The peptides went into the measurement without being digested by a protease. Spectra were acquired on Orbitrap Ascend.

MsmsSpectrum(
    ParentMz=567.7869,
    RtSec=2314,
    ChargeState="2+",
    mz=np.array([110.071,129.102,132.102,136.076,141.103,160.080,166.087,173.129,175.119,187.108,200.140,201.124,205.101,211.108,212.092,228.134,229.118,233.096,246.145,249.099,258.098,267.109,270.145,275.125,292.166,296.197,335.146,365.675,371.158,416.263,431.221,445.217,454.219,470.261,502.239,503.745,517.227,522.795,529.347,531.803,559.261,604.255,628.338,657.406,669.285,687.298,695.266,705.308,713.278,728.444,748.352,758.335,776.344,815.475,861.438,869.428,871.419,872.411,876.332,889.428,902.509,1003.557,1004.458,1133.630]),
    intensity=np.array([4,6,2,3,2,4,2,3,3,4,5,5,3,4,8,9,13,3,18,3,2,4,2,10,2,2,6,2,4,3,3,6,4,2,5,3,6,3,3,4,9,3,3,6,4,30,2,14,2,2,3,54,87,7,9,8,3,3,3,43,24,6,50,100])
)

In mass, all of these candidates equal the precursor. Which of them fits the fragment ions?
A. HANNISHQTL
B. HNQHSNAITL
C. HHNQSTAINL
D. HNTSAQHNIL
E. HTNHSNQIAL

C fits best. b and y ions matched to peaks: 2 for A, 4 for B, 10 for C, 3 for D and 2 for E.

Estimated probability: 0.99
Identified fragments:
ion	m/z
b7+	776.344
b7-H2O+	758.335
b8+	889.428
b6-H2O+	687.298
y2+	246.145
b6+	705.308
y2-NH3+	229.118
b2+	275.125
y2-H2O+	228.134
a8+	861.438
b4+	517.227
b8++	445.217
b9++	502.239
immonium H	110.071
b3-H2O+	371.158
a7+	748.352
b8-H2O+	871.419
b5+	604.255
y1+	132.102